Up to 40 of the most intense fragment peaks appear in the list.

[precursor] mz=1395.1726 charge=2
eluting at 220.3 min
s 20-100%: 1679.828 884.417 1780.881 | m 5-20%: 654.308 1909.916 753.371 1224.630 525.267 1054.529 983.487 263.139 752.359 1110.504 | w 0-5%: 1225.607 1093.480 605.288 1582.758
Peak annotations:
mz,ion
525.27,y4
654.31,y5 +E
753.37,y6 +V
884.42,y7 +M
983.49,y8 +V
1054.53,y9 +A
1224.63,y11 +GL
1582.76,y15
1679.83,y16 +P
1780.88,y17 +T
1909.92,y18 +E
263.14,b2 +YV
605.29,b5 +VEN
752.36,b6 +F
1110.50,b9 +QET
1093.48,b9-NH3
Proposed peptide: YVVENFQETPSVGDGLAVMVESYQK [0.99]
Mods: none
Monoisotopic mass: 2788.3266 Da
Cleavages seen: 14 of 24

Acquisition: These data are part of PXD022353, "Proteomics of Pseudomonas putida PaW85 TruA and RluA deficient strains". The sample originates from Pseudomonas putida KT2440. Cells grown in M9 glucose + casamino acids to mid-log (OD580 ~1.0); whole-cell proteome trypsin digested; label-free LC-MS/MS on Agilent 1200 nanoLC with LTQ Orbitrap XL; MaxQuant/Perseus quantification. The sample: strain: PaW85 (KT2440 isogenic); material: whole cells; genotype: rluA deletion; medium: M9 glucose + casamino acids; time: mid-log phase. The digesting enzyme was trypsin. Mass spectrometer used: LTQ Orbitrap XL.